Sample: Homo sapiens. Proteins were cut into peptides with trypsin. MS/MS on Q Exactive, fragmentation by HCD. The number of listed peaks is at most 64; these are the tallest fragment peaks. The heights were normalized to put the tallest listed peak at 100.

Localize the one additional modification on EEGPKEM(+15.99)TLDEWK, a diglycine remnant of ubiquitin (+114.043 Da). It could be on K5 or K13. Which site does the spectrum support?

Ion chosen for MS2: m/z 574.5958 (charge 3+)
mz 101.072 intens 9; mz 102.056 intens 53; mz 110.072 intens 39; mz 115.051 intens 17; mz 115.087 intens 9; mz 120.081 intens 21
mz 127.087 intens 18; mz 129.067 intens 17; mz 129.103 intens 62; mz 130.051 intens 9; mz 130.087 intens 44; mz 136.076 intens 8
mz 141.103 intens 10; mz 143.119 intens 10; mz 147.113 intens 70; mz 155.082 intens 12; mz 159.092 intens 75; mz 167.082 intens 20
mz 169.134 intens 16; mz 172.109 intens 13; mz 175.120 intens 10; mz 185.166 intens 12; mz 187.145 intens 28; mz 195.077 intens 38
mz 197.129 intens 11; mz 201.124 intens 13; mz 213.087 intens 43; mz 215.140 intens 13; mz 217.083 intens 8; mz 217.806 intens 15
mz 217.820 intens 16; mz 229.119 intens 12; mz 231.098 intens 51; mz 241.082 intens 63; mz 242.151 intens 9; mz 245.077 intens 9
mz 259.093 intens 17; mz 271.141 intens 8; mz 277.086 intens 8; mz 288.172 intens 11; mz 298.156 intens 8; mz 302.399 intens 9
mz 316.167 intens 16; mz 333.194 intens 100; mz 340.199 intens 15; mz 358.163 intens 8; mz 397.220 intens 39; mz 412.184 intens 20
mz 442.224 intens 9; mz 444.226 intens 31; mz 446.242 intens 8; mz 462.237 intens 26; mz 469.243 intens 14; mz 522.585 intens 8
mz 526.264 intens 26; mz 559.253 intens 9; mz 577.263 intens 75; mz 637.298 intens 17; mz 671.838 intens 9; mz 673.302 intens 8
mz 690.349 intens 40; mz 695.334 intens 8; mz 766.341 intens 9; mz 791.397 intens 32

The assignment to K5 agrees with y1 at 147.113, y2 at 333.194 and y4 at 577.263, while the assignment to K13 does not. The modification is placed on K5, which gives EEGPK(+114.04)EM(+15.99)TLDEWK.

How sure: 99%
Peak annotations: [(147.113, "y1 +K"), (333.194, "y2 +W"), (462.237, "y3 +E"), (577.263, "y4 +D"), (690.349, "y5 +L"), (791.397, "y6 +T"), (259.093, "b2 +EE"), (129.103, "y1-H2O"), (130.087, "y1-NH3"), (316.167, "y2-NH3"), (444.226, "y3-H2O"), (559.253, "y4-H2O"), (241.082, "b2-H2O"), (637.298, "b5-H2O"), (766.341, "b6-H2O"), (102.056, "a1"), (231.098, "a2"), (127.087, "int(GP-CO)"), (155.082, "int(GP)"), (187.145, "int(TL-CO)"), (197.129, "int(TL-H2O)"), (201.124, "int(LD-CO)"), (215.140, "int(TL)"), (217.083, "int(DE-CO)"), (229.119, "int(LD)"), (245.077, "int(DE)"), (277.086, "int(EM(+15.99))"), (340.199, "int(PK(+114.04))"), (358.163, "int(LDE)"), (397.220, "int(GPK(+114.04))"), (469.243, "int(PK(+114.04)E)"), (526.264, "int(EGPK(+114.04))"), (159.092, "immonium W")]